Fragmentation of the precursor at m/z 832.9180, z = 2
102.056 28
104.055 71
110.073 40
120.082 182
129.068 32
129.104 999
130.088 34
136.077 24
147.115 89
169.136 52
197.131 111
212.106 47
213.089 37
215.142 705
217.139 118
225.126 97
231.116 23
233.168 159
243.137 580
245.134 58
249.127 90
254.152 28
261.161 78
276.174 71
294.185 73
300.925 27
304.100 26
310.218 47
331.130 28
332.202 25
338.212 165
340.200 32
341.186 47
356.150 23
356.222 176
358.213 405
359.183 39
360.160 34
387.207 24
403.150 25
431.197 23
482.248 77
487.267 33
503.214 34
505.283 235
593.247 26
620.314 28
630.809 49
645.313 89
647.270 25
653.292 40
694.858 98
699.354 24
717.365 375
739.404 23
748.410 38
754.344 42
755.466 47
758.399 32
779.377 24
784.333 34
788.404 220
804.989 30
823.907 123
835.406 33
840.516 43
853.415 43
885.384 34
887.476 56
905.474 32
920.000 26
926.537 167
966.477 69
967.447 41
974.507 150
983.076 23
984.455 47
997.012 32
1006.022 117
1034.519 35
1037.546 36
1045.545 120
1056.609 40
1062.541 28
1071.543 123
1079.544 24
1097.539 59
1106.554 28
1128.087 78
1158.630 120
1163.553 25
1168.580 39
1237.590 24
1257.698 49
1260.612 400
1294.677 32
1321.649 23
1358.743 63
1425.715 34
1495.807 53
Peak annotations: 129.104 y1-H2O; 1260.612 y10; 120.082 imm F; 823.907 precursor-H2O 2+; 694.858 y11 2+; 249.127 a2; 147.115 y1; 645.313 y5; 482.248 y4; 294.185 y2; 276.174 y2-H2O; 104.055 imm M; 630.809 y10 2+; 1034.519 y8; 130.088 y1-NH3; 905.474 y7; 758.399 y6; 102.056 a1; 1163.553 y9; 387.207 b3-H2O; 136.077 imm Y
Suggested sequence: EFKPEEFIYGMFK (secure)
Modified residues: none | Intensity explained: 29% | Backbone bonds with an ion: 10 of 12 | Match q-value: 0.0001 | Residues the ladder does not order: E1-F2, G10-M11
Probable co-eluting peptide: EIIMGDTEIHTVLASVAPDFPNK, 3+, precursor 833.10. Ions: 243.137 b2; 261.161 y2; 356.222 b3; 358.213 y3; 487.267 b4; 505.283 y4; 620.314 y5; 717.365 y6; 788.404 y7; 887.476 y8; 974.507 y9; 1045.545 y10; 1158.630 y11; 1257.698 y12; 1358.743 y13; 1495.807 y14

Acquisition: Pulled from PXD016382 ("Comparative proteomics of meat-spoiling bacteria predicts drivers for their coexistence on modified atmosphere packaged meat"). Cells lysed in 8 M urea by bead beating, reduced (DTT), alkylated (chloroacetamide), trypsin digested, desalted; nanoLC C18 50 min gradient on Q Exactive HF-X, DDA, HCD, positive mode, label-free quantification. Conditions of this sample: material: bacterial cells; medium: meat simulation medium; time: exponential growth phase. The digestion used trypsin. Instrument used: Q Exactive HF-X. Fragmentation used: HCD.